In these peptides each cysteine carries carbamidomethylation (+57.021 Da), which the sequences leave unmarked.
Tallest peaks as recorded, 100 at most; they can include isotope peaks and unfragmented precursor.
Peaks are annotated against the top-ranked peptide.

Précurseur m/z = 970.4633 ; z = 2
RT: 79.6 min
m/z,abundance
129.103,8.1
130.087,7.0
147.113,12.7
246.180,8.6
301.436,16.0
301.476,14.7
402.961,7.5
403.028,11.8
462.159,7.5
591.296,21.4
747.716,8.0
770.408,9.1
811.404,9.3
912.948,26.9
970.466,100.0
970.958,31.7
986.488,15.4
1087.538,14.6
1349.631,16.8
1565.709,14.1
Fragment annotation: y1-H2O at 129.103, y1-NH3 at 130.087, y1 at 147.113, y2 at 246.180, y5 at 591.296, y16++ at 912.948, prec++ at 970.466, b9 at 986.488, b10 at 1087.538, b12 at 1349.631, b14 at 1565.709
Leading candidate: DTRGEVQTVTFDTDEVK, 0.90
PTMs: none
Molecular formula: C81H130N22O33
Calculated monoisotopic mass: 1938.9171 Da
Precursor mass error: -2.6 ppm
Share of listed intensity explained: 68%
Backbone bonds with an ion: 7 of 16
Protein: Collagen alpha-1(XII) chain (COL12A1, A0A4X1UX90)
Neutral mass: 1938.912 Da

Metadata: organism=Sus scrofa domesticus. Digestion enzyme: trypsin. Fragmentation: HCD; instrument: Q Exactive HF.